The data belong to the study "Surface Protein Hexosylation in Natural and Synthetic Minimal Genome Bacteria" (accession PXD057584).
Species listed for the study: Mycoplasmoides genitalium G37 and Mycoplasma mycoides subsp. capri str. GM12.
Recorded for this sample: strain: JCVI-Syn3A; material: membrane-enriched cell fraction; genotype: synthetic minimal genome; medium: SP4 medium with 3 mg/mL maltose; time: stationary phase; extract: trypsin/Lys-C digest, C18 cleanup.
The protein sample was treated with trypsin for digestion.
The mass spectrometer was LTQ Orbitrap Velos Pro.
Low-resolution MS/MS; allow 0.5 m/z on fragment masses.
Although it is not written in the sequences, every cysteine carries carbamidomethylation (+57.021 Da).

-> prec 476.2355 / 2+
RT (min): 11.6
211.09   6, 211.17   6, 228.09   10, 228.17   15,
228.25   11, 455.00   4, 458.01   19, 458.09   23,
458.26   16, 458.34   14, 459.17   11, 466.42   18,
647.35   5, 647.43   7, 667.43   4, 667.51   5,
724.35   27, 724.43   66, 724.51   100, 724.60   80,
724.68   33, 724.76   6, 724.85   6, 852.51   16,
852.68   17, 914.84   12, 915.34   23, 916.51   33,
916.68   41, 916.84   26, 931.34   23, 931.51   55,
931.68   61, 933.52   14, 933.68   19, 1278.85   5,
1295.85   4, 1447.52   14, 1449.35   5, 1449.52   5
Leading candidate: VQGSNQYR, more likely than not, 75%
Matched peaks:
466.42 y3
667.51 y5
724.51 y6
852.68 y7
228.17 b2
211.17 b2-17
458.34 a5